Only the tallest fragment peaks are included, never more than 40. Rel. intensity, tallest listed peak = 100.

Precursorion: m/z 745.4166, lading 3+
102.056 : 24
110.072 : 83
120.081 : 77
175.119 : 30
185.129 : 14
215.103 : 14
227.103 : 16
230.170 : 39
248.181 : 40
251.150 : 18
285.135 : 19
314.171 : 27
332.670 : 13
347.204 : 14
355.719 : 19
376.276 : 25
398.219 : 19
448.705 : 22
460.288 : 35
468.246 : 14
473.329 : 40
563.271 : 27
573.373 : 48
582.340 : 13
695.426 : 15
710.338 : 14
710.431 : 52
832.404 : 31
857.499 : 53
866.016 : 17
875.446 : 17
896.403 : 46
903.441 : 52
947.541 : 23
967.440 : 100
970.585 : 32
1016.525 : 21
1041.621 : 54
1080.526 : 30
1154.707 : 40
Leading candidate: [+229.1629]-GM[+15.9949]EFEGAIIALFHLLATR [confident]
Explained intensity: 77% | Bond coverage: 13 of 17 | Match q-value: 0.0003 | Protein match: Protein transport protein Sec61 subunit alpha isoform 1 (SEC61A1, P61619) | Position in protein: 206-223 | Organism: Homo sapiens | Precursor neutral mass: 2233.228 Da
Ions assigned: {"immonium E": 102.06, "immonium H": 110.07, "immonium F": 120.08, "y1": 175.12, "int AI": 185.13, "whole tag": 230.17, "int HL": 251.15, "int FH": 285.14, "y3": 347.20, "y6^2": 355.72, "int LFH": 398.22, "y4": 460.29, "b3": 563.27, "y5": 573.37, "b4": 710.34, "y6": 710.43, "b6-CH4SO": 832.40, "y7": 857.50, "b6": 896.40, "b7-CH4SO": 903.44, "b7": 967.44, "y8": 970.59, "b8-CH4SO": 1016.53, "y9": 1041.62, "b8": 1080.53, "y10": 1154.71}

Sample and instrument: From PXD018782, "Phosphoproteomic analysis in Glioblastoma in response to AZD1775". The sample originates from Homo sapiens. The study characterises how the WEE1 inhibitor AZD1775 changes tyrosine and motif-specific serine/threonine phosphorylation in glioblastoma patient-derived xenograft lines. Tumour tissue samples were TMT-labelled and multiplexed, then phosphopeptides were enriched and measured by LC-MS/MS, so each run holds several treatment conditions. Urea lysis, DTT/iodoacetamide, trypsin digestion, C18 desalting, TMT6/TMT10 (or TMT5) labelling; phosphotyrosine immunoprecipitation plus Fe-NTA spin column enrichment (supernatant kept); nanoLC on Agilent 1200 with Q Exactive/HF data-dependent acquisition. Digested with trypsin. The fragments were produced by HCD.